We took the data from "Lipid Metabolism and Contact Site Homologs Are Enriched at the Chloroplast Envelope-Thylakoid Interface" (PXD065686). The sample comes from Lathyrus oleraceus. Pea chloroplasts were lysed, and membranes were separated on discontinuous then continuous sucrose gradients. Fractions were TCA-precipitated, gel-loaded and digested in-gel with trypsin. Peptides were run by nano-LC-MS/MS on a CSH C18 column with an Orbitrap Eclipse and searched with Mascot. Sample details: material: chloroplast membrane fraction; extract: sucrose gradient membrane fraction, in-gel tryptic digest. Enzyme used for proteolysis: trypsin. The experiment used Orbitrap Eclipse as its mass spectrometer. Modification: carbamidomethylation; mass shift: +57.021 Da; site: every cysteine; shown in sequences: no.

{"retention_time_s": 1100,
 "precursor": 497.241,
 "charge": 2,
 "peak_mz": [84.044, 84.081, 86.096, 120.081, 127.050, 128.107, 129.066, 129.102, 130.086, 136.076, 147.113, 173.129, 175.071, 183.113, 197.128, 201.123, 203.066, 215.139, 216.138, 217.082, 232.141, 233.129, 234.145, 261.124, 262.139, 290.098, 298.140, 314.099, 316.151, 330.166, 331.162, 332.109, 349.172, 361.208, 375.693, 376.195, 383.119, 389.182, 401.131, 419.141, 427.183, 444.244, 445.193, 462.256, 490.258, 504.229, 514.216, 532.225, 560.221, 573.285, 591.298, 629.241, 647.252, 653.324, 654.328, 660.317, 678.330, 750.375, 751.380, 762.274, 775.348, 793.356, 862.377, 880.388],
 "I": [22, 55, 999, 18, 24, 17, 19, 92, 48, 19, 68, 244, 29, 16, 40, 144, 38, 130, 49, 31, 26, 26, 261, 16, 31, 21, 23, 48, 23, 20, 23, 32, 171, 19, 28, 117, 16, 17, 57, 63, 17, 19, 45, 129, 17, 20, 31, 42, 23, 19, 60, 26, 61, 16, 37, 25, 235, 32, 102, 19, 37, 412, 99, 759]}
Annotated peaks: y1 = 147.113 | y2 = 234.145 | y3 = 349.172 | y4 = 462.256 | y5 = 591.298 | y6 = 678.330 | y7 = 793.356 | y8 = 880.388 | b2 = 201.123 | b3 = 316.151 | b5 = 532.225 | y1-18 = 129.102 | y1-17 = 130.086 | y3-18 = 331.162 | y4-18 = 444.244 | y5-18 = 573.285 | y6-18 = 660.317 | y7-18 = 775.348 | y8-18 = 862.377 | b2-18 = 183.113 | b3-18 = 298.140 | b5-18 = 514.216 | a2 = 173.129 | a5 = 504.229 | int SD-28 = 175.071 | int SD = 203.066 | int SE = 217.082 | int SDS = 290.098 | int DSE-18 = 314.099 | int SEL = 330.166 | int DSE = 332.109 | int SDSE = 419.141 | int DSEL = 445.193 | E-18 immonium = 84.044 | K-17 immonium = 84.081 | L/I immonium = 86.096
Possible peptides:
#1 ISDSELDSK 0.99
PTMs: none
Elemental formula: C40H68N10O19
Calculated monoisotopic mass: 992.4662 Da
Explained intensity: 81%
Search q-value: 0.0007
Protein's organism: Pisum sativum
Observed mass: 992.467 Da
Residues whose order the peaks leave open: none